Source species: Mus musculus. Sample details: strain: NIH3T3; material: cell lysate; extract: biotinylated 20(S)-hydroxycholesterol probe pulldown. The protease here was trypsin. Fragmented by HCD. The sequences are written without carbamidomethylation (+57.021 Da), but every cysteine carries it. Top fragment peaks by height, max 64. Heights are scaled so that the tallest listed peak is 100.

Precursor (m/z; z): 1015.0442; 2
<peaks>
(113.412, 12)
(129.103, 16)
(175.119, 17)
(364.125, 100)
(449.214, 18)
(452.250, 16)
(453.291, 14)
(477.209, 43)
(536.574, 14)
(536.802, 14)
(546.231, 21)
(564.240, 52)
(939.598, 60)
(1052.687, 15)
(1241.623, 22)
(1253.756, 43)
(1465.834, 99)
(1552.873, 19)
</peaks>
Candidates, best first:
1) [-17.0265]-QHDLSPDSNLPVQLLTIR (high, 90%)
Monoisotopic mass: 2028.0640 Da
Error: +4.8 ppm
Cleavages seen: 7 of 17
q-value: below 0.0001
Source protein: E3 ubiquitin-protein ligase TM129 (Tmem129, Q8K304)
Taxon: Mus musculus
Observed mass: 2028.074 Da
Fragment ions:
<peaks>
(113.412, 12) [?]
(129.103, 16) [?]
(175.119, 17) [y1]
(364.125, 100) [b3]
(449.214, 18) [a4]
(452.250, 16) [?]
(453.291, 14) [?]
(477.209, 43) [b4]
(536.574, 14) [?]
(536.802, 14) [?]
(546.231, 21) [b5-18]
(564.240, 52) [b5]
(939.598, 60) [y8]
(1052.687, 15) [y9]
(1241.623, 22) [?]
(1253.756, 43) [y11]
(1465.834, 99) [y13]
(1552.873, 19) [y14]
</peaks>